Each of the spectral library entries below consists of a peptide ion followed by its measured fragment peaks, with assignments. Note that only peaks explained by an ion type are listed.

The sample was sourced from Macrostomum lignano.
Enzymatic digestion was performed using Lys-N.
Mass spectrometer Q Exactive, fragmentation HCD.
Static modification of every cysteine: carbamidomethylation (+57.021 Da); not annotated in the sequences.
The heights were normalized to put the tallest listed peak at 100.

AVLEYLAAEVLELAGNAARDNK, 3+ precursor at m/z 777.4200
102.06 5 imm(E)
115.09 2 int(AA-CO)
129.10 5 y1-H2O
136.08 22 imm(Y)
143.08 7 int(AA)
143.12 100 a2
147.11 4 y1
157.13 2 int(LA-CO)
171.11 83 b2
185.13 6 int(LA)
185.16 7 int(VL-CO)
201.09 11 int(AE)
213.16 8 int(VL)
215.14 27 int(LE-CO)
229.12 3 int(EV)
243.13 53 int(LE)
249.16 12 int(YL-CO)
256.17 4 int(LAA)
261.16 19 y2
265.12 6 int(EY-CO)
272.12 13 int(AAE)
277.15 10 int(YL)
284.20 23 b3
293.11 9 int(EY)
300.15 11 int(AEV)
314.17 5 int(ELA)
342.20 6 int(VLE)
348.19 8 int(YLA)
371.19 8 int(AAEV)
376.18 3 y3
385.21 6 int(LAAE)
385.24 4 a4
388.19 6 int(LEY-H2O)
406.20 19 int(LEY)
413.24 11 b4
419.23 2 int(YLAA)
477.23 6 int(EYLA)
532.28 3 y4
576.30 2 b5
603.32 3 y5
636.34 2 y12 2+
674.36 2 y6
785.91 4 y15 2+
821.43 8 y16 2+
845.42 13 y8
877.97 5 y17 2+
916.46 12 y9
959.50 5 y18 2+
1024.02 2 y19 2+
1024.52 3 y19 2+ isotope
1029.54 8 y10
1158.58 7 y11
1271.66 6 y12
1370.73 2 y13
Reliability: 0.99